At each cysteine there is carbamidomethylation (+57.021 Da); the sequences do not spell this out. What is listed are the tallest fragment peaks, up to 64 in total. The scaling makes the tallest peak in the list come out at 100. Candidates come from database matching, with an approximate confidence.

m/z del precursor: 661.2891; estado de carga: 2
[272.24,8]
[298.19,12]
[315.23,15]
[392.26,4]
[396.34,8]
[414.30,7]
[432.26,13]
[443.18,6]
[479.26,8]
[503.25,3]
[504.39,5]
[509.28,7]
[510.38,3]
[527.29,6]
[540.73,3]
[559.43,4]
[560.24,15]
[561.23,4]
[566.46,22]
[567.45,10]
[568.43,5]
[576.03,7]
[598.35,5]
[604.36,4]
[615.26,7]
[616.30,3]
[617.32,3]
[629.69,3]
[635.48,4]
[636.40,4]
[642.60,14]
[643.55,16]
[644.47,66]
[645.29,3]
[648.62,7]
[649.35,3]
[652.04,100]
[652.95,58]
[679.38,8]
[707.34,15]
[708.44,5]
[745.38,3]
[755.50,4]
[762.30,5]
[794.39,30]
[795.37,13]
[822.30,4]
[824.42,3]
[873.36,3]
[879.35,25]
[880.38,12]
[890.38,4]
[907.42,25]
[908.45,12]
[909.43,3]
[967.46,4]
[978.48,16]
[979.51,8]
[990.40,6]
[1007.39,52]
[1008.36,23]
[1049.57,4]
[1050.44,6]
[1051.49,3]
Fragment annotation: 272.24: y(2), 432.26: y(3), 503.25: y(4), 560.24: y(5), 707.34: y(6), 822.30: y(7), 879.35: y(8), 1007.39: y(9), 315.23: b(2), 443.18: b(3), 615.26: b(5), 762.30: b(6), 890.38: b(8), 1050.44: b(9), 990.40: y(9)-NH3, 298.19: b(2)-NH3, 745.38: b(6)-NH3, 873.36: b(8)-NH3, 652.04: parent-H2O(2+), 561.23: y(5) isotope, 616.30: b(5) isotope, 708.44: y(6) isotope, 880.38: y(8) isotope, 1008.36: y(9) isotope, 1051.49: b(9) isotope
Candidate sequences: {"WQQGDFGACPR": "99%"}
Mods: only the fixed ones | Chemical formula: C57H80N18O17S | Error: -2.5 ppm | Order not fixed by the main ion series: W1-Q2, P10-R11

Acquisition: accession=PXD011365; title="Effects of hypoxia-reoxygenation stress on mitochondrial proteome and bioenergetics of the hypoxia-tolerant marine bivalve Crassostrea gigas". In terms of species, the sample is from Magallana gigas. The sample: material: gill mitochondria; extract: phosphoprotein-enriched mitochondrial proteins. The digesting enzyme was trypsin. Fragment m/z values are accurate only to about 0.5.